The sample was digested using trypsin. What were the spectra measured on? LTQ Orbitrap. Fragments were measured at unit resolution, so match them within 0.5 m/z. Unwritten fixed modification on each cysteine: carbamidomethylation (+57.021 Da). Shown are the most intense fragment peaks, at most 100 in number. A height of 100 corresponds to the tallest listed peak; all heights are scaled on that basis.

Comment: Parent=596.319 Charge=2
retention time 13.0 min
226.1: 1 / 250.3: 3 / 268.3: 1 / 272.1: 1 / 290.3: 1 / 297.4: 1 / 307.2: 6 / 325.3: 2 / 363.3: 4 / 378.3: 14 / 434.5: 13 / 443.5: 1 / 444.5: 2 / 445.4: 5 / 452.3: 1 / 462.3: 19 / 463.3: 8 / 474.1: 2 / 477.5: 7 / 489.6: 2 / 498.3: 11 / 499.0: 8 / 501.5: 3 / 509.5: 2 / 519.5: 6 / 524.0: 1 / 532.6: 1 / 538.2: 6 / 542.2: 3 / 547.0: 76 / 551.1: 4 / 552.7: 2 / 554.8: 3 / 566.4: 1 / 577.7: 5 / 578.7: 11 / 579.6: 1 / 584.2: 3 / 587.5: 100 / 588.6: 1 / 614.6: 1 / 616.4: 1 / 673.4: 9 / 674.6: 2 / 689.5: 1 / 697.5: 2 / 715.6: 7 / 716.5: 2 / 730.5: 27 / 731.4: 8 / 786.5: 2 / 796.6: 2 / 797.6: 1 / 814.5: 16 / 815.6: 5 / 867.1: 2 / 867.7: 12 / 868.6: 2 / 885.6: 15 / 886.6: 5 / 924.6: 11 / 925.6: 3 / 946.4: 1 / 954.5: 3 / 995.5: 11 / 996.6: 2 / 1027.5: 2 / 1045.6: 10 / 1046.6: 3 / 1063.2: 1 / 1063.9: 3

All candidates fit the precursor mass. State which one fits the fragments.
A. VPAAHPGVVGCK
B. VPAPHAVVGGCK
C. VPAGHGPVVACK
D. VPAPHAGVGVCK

C = VPAGHGPVVACK. Ion matches (b and y): 12 for A, 10 for B, 21 for C and 12 for D.

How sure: high
Interpreted peaks: precursor-18^2 (587.5), y11^2 (547.0), y7 (730.5), b5 (462.3), b9 (814.5), b10 (885.6), y3 (378.3), y8 or b10-18 (867.7), y10 (995.5), y10^2 (498.3), y9 (924.6), b11 (1045.6), y6 (673.4), y7+i (731.4), b5+i (463.3), y4 (477.5), b8 (715.6), b6 (519.5), b10+i (886.6), b9+i (815.6), y9+i (925.6), b11+i (1046.6), b3-18 (250.3), b8+i (716.5), b8-18 (697.5), y10+i (996.6), y6+i (674.6)